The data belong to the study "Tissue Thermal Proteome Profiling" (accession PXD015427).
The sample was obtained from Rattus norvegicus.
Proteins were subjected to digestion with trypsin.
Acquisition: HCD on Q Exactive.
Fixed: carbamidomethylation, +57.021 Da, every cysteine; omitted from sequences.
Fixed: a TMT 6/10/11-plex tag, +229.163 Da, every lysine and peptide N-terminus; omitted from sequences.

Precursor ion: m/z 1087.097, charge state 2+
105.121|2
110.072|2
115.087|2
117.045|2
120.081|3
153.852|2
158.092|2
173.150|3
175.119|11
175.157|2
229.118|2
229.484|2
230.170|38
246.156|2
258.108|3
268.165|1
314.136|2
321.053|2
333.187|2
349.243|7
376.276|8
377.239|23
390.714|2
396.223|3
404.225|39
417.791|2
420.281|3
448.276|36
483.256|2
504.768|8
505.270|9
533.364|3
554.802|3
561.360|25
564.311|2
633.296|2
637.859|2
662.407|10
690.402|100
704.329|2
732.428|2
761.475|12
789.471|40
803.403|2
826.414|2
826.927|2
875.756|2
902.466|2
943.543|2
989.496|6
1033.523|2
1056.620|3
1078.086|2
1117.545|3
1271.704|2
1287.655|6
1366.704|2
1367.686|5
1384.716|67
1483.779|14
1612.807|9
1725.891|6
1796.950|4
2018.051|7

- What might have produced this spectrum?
  FALEVPGLQSVVANDASAR (high, 99%)

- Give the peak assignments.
  120.081,imm F
158.092,y1-NH3
175.119,y1
229.118,internal EV
230.170,whole tag
246.156,y2
268.165,internal PGL
333.187,y3
349.243,a1
377.239,b1
396.223,internal PGLQ
404.225,y4
420.281,a2
448.276,b2
483.256,internal PGLQS
533.364,a3
561.360,b3
633.296,y6
662.407,a4
690.402,b4
704.329,y7
761.475,a5
789.471,b5
803.403,y8
902.466,y9
943.543,b7
989.496,y10
1056.620,b8
1078.086,p-H2O 2+
1117.545,y11
1271.704,b10
1287.655,y13
1366.704,y14-H2O
1367.686,y14-NH3
1384.716,y14
1483.779,y15
1612.807,y16
1725.891,y17
1796.950,y18

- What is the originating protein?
  tRNA (guanine(26)-N(2))-dimethyltransferase (Trmt1, A0A140UHW6), residues 169 to 187.

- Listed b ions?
  b1, b2, b3, b4, b5, b7, b8 and b10.

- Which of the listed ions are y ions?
  y1, y2, y3, y4, y6, y7, y8, y9, y10, y11, y13, y14, y15, y16, y17 and y18.

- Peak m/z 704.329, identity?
  The annotation at m/z 704.329 is y7, which stands for the last 7 residues (ANDASAR), charge 1+.